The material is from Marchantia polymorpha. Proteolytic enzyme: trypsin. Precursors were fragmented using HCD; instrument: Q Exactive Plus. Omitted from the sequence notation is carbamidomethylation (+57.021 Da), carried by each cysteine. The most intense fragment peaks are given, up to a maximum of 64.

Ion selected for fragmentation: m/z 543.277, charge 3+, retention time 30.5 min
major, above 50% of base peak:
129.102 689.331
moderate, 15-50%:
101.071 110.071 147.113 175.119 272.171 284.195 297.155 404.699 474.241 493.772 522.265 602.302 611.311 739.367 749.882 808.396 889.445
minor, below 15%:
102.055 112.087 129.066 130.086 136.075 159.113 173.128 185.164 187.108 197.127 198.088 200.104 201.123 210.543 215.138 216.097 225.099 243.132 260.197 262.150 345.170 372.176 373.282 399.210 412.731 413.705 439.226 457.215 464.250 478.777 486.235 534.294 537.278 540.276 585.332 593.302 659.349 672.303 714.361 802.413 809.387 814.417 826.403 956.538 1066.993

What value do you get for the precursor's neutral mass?
Neutral mass = 3 × (m/z − 1.00728) = 1626.809 Da.

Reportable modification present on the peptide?
None.

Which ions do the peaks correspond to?
175.12 -> y1; 474.24 -> y4; 602.30 -> y5; 689.33 -> y6; 345.17 -> y6^2; 802.41 -> y7; 889.45 -> y8; 225.10 -> b2; 439.23 -> b4; 540.28 -> b5; 611.31 -> b6; 739.37 -> b7; 826.40 -> b8; 413.71 -> b8^2; 399.21 -> y3-H2O; 457.22 -> y4-NH3; 672.30 -> y6-NH3; 522.27 -> b5-H2O; 593.30 -> b6-H2O; 297.16 -> b6-H2O^2; 808.40 -> b8-H2O; 809.39 -> b8-NH3; 404.70 -> b8-H2O^2; 537.28 -> p-H2O^3; 173.13 -> int(SI-CO); 197.13 -> int(TL-H2O); 198.09 -> int(QS-H2O); 200.10 -> int(AQ); 201.12 -> int(SI); 215.14 -> int(TL); 216.10 -> int(QS); 101.07 -> immonium Q; 110.07 -> immonium H; 112.09 -> immonium R-NH3

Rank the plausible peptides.
HSTLTAQSISQGQNR
ID confidence: confident, 99%

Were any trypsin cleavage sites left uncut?
Zero.

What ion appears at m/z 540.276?
m/z 540.276 = b5; the first 5 residues (HSTLT), charge 1+.

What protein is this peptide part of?
Arginase (AXG93_1502s1120, A0A176WF91), residues 26 to 40.